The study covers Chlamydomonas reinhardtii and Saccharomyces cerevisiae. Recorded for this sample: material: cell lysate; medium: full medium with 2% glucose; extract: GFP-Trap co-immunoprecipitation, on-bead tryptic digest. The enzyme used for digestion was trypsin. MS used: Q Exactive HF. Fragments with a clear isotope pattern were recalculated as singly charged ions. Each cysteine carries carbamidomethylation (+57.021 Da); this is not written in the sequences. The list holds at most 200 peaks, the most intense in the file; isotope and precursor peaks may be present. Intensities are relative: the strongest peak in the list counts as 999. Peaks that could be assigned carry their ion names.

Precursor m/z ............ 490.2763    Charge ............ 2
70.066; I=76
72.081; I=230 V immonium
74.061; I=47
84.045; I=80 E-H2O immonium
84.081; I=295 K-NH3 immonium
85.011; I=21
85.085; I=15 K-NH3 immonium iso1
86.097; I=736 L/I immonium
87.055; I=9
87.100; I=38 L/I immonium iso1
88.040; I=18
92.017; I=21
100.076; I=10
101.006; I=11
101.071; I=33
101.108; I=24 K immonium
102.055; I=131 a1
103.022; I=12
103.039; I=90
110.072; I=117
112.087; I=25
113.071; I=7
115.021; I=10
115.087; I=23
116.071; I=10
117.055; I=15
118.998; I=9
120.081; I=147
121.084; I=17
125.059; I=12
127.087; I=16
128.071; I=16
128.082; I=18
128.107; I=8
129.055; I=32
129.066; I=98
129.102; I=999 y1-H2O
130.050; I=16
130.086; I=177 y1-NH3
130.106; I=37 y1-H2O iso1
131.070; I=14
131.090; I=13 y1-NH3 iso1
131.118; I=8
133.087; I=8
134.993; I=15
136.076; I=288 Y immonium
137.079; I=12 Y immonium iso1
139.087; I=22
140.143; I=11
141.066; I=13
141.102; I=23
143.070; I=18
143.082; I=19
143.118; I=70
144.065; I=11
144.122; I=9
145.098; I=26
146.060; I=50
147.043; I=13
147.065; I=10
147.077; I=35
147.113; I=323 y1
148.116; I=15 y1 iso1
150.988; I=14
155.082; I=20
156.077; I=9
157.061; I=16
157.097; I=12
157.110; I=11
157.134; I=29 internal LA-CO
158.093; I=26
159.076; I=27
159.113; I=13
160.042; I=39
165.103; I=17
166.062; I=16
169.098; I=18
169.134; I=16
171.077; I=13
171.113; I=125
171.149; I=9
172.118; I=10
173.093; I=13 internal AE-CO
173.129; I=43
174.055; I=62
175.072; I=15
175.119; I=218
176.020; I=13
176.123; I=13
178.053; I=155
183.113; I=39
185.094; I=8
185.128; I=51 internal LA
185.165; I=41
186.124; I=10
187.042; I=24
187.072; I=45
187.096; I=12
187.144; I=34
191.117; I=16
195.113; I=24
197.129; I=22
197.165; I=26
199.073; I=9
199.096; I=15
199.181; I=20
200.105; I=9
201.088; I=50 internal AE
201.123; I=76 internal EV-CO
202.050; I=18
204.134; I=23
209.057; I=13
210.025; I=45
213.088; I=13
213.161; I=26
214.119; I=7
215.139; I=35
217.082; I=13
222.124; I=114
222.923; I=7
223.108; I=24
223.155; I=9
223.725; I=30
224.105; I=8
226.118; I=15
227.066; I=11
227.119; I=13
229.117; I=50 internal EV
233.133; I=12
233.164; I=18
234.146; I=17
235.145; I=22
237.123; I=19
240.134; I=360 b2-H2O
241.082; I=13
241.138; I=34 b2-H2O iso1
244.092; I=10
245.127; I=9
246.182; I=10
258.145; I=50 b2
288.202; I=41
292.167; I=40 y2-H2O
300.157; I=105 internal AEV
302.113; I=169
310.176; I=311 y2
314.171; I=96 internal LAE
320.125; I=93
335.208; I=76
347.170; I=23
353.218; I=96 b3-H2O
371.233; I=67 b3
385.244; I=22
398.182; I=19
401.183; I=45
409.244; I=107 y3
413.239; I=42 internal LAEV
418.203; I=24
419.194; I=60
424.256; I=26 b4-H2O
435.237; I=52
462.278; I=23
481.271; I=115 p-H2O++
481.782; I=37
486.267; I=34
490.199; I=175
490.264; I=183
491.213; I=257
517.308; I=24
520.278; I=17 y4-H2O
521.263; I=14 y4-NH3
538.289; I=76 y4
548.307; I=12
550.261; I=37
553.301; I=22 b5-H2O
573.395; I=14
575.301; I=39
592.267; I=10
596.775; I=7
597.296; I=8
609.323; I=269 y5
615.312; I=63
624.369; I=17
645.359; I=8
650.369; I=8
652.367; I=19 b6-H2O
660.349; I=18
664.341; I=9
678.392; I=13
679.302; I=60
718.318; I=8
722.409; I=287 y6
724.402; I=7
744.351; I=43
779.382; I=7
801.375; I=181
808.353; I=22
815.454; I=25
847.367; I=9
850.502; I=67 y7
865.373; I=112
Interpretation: EKLAEVYK 99%
PTMs: none
Formula: C45H74N10O14
Calculated mass: 978.5386 Da
Mass error: -0.6 ppm
Matched intensity: 53%
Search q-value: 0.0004
Measured neutral mass: 978.538 Da